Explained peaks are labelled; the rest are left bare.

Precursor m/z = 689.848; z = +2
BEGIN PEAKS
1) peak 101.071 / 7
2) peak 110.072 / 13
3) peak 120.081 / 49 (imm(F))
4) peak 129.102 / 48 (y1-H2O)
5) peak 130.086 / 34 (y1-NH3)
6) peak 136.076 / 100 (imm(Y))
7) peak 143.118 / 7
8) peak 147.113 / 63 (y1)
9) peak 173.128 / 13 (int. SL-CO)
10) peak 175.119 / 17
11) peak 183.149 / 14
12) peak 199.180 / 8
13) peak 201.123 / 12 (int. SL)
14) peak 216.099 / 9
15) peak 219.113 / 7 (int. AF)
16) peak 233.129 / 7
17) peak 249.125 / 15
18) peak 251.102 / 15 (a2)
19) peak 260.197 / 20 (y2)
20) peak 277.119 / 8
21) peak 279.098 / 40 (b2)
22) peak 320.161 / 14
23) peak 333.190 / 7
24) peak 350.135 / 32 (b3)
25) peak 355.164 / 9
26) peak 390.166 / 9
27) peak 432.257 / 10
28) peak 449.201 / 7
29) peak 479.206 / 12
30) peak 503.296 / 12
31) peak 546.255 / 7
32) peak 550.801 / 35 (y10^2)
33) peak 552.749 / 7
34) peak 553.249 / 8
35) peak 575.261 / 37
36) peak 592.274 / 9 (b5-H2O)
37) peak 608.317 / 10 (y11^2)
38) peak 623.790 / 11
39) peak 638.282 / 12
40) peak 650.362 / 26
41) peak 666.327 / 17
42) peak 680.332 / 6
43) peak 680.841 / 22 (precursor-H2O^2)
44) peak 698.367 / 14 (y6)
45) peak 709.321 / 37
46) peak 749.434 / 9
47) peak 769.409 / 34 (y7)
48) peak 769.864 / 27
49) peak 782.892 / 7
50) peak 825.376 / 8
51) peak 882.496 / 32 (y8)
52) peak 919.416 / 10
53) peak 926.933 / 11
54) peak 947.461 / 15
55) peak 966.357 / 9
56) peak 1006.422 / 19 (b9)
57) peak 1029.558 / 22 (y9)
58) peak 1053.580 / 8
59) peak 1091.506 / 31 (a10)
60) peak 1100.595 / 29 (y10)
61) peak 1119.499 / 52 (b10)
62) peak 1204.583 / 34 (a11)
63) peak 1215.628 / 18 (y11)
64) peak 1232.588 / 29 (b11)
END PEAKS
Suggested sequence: YDAFLASESLIK with a sodium ion in place of a proton (+21.982 Da) (unlocalised)
Assignment confidence: 0.90

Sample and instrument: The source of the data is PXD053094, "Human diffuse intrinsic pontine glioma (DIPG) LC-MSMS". The sample material stems from Homo sapiens. Conditions of this sample: material: anti-Flag immunoprecipitate from whole-cell lysate; extract: Flag affinity pull-down, SDS-PAGE gel bands. Proteolytic enzyme: trypsin. Instrument = Q Exactive HF; fragmentation = HCD.